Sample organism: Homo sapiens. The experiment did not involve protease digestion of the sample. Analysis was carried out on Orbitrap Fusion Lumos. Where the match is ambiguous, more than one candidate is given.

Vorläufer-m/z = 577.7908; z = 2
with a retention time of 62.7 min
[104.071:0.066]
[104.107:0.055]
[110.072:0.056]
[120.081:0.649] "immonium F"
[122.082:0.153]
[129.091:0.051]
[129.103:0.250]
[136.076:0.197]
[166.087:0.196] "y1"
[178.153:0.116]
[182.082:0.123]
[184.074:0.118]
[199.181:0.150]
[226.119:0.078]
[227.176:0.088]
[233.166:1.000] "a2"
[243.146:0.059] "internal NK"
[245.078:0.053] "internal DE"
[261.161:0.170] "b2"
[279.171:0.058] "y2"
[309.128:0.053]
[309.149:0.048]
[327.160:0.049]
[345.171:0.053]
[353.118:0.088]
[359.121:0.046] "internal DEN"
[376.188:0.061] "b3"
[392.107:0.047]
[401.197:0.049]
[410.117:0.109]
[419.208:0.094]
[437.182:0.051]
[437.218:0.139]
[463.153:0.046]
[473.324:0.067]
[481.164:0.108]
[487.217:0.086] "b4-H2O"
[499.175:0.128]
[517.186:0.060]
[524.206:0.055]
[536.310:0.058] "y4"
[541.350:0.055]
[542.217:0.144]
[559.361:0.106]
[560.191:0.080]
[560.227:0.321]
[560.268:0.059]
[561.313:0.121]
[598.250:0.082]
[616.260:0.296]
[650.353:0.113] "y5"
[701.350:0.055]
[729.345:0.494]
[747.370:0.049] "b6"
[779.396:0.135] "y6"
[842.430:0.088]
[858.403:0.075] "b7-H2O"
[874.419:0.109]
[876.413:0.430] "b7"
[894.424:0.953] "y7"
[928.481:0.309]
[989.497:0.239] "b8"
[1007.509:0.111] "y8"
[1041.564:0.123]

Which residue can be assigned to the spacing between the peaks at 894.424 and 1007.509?
Here the gap is 113.085, a match for leucine or isoleucine (L/I) with its residue mass of 113.084.

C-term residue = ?
It is phenylalanine (F).

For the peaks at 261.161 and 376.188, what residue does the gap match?
The observed gap, 115.027, agrees with the residue mass of aspartate (D), 115.027.

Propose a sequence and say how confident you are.
FIDENKELF
Match confidence: 99%

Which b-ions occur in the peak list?
b2, b3, b6, b7 and b8.